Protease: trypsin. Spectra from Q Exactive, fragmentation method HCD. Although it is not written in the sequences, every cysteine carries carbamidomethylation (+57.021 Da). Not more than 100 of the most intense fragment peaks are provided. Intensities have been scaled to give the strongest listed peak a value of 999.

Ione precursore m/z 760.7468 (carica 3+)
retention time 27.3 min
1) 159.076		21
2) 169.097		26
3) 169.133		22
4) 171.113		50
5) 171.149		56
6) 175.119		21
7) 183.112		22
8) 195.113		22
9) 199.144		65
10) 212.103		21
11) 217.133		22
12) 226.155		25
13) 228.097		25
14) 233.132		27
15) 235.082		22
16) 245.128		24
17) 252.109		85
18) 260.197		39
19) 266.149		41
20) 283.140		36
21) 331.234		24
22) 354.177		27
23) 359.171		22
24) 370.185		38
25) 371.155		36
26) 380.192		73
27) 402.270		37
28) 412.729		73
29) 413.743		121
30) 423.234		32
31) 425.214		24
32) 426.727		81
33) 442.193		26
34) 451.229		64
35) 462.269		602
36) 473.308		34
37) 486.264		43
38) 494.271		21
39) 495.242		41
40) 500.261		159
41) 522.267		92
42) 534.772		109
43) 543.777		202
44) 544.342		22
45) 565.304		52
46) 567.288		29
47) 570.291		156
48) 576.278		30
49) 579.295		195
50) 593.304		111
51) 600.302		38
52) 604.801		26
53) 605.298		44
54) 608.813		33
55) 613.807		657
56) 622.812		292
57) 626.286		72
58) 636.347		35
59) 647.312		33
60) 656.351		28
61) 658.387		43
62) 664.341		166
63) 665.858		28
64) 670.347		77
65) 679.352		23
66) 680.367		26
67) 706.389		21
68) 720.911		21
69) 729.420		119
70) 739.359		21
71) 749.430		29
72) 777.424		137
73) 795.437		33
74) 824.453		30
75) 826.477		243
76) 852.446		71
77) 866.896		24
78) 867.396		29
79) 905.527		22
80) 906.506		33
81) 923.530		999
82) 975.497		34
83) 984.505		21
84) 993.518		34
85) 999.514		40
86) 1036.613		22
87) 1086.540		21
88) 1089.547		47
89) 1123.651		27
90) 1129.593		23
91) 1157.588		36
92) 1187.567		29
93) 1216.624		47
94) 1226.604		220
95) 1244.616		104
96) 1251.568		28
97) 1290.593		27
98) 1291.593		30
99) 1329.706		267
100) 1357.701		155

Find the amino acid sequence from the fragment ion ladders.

The precursor at m/z 760.7468 with charge 3+ has a neutral mass of 2279.219 Da.

y ladder from the C-terminus, baseline water + proton = 19.018:
y2 260.197: +241.179 = a gap, perhaps K + L/I
y3 331.234: +71.037 = A
y4 402.270: +71.036 = A
y5 473.308: +71.038 = A
y6 544.342: +71.034 = A
y7 658.387: +114.045 = N
y8 729.420: +71.033 = A
y9 826.477: +97.057 = P
y10 923.530: +97.053 = P
y11 1036.613: +113.083 = L/I
y12 1123.651: +87.038 = S
MH+ minus the last y ion: 1156.57 = an unread stretch

b series read N-terminus first; origin at a proton (1.007):
b2 252.109: +251.102 = a gap, perhaps H + N
b4 495.242: +243.133 = a gap, perhaps D + K, or R + S
b6 739.359: +244.117 = a gap, perhaps F + P, or L/I + M
b7 852.446: +113.087 = L/I
b8 999.514: +147.068 = F
b9 1086.540: +87.026 = S
b10 1157.588: +71.048 = A
b11 1244.616: +87.028 = S
b12 1357.701: +113.085 = L/I

These steps get as far as <gap 251.102><gap 243.133><gap 244.117>LFSASLPPANAAAA<gap 241.179>, leaving the gaps open. Leu and Ile weigh the same, so both are written L.

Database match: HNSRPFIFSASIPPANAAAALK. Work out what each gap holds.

The gap of 251.102 is HN, calculated 251.102.
The gap of 243.133 is SR, calculated 243.133.
The gap of 244.117 is PF, calculated 244.121.
The gap of 241.179 is LK, calculated 241.179.
Total: 2279.217 Da calculated, 2279.219 Da from the precursor.

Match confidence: 0.99
Annotated peaks:
| m/z | ion |
|---|---|
| 159.076 | internal SA |
| 169.097 | internal PA |
| 195.113 | internal PP |
| 217.133 | internal PF-CO |
| 235.082 | b2-NH3 |
| 245.128 | internal PF |
| 252.109 | b2 |
| 260.197 | y2 |
| 266.149 | internal PPA |
| 283.140 | internal PAN |
| 331.234 | y3 |
| 354.177 | internal PANA |
| 370.185 | b6 2+ |
| 380.192 | internal PPAN |
| 402.270 | y4 |
| 413.743 | y9 2+ |
| 425.214 | internal PANAA |
| 426.727 | b7 2+ |
| 451.229 | internal PPANA |
| 462.269 | y10 2+ |
| 473.308 | y5 |
| 495.242 | b4 |
| 500.261 | b8 2+ |
| 522.267 | internal PPANAA |
| 534.772 | b9-H2O 2+ |
| 543.777 | b9 2+ |
| 544.342 | y6 |
| 570.291 | b10-H2O 2+ |
| 579.295 | b10 2+ |
| 613.807 | b11-H2O 2+ |
| 622.812 | b11 2+ |
| 658.387 | y7 |
| 670.347 | b12-H2O 2+ |
| 679.352 | b12 2+ |
| 706.389 | y15-NH3 2+ |
| 729.420 | y8 |
| 739.359 | b6 |
| 824.453 | a7 |
| 826.477 | y9 |
| 852.446 | b7 |
| 906.506 | y10-NH3 |
| 923.530 | y10 |
| 975.497 | b19 2+ |
| 999.514 | b8 |
| 1036.613 | y11 |
| 1086.540 | b9 |
| 1123.651 | y12 |
| 1129.593 | a10 |
| 1157.588 | b10 |
| 1216.624 | a11 |
| 1226.604 | b11-H2O |
| 1244.616 | b11 |
| 1329.706 | a12 |
| 1357.701 | b12 |